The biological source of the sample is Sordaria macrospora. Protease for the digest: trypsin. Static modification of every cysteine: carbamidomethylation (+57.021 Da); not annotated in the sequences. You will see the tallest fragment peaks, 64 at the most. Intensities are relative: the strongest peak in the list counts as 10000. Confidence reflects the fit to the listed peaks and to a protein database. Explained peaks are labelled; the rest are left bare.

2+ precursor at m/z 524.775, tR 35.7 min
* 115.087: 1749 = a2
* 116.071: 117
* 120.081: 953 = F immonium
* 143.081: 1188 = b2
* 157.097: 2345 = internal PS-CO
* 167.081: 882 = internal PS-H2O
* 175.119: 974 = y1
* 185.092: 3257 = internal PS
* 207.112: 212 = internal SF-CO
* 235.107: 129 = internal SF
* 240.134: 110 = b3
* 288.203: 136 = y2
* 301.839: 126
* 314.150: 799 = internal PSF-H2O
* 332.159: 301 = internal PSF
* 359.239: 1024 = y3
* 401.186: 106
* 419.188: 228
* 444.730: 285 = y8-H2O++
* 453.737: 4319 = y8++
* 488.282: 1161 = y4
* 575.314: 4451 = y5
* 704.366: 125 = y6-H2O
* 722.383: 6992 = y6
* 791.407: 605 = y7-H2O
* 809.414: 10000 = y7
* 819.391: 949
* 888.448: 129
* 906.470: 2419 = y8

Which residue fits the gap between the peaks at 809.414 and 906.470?
A residue mass of 97.053, that of proline (P), matches the observed gap of 97.056.

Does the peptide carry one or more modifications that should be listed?
Nope.

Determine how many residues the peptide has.
Number of residues: 10.

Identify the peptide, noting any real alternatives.
- AAPSFSEALR | 0.99